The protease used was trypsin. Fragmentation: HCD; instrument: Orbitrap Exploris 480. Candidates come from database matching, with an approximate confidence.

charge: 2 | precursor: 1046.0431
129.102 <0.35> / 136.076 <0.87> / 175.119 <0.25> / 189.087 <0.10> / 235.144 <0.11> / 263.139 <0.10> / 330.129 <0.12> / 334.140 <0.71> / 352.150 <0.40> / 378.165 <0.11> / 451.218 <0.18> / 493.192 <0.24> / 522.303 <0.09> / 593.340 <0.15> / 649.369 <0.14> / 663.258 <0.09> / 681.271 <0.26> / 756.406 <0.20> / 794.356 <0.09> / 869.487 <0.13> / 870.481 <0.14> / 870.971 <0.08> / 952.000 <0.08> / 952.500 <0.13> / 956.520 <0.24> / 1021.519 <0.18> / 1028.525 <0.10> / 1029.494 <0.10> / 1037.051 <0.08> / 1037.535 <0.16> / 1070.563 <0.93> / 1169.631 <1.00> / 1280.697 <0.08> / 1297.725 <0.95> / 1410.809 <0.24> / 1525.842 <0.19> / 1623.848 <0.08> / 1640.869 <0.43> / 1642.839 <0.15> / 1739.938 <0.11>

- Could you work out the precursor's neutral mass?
  Multiplying (m/z − 1.00728) by 2 gives a neutral mass of 2090.072 Da.

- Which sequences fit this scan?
  STYVDDIKVNSLYATFVR
Match probability: 0.99
Runners-up: none in contention

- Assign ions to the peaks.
  y1+: 175.119
y4+: 522.303
y5+: 593.340
y6+: 756.406
y7+: 869.487
y8+: 956.520
y9+: 1070.563
y10+: 1169.631
y11+: 1297.725
y11++: 649.369
y12+: 1410.809
y13+: 1525.842
y14+: 1640.869
y15+: 1739.938
y16++: 952.000
b2+: 189.087
b3+: 352.150
b4+: 451.218
b6+: 681.271
b7+: 794.356
b9+: 1021.519
y11-NH3+: 1280.697
y14-NH3+: 1623.848
b3-H2O+: 334.140
b6-H2O+: 663.258
precursor-NH3++: 1037.535
int YV-CO: 235.144
int YV: 263.139
int VDD: 330.129
int YVD: 378.165
int YVDD: 493.192
immonium Y: 136.076
y16++ 13C: 952.500

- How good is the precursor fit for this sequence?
  Theory gives m/z 1046.0415; the error is then +1.5 ppm.

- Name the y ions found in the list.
  y1, y4, y5, y6, y7, y8, y9, y10, y11, y12, y13, y14, y15 and y16.

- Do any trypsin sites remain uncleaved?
  Yes; the enzyme missed 1, after K8.

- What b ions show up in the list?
  b2, b3, b4, b6, b7 and b9.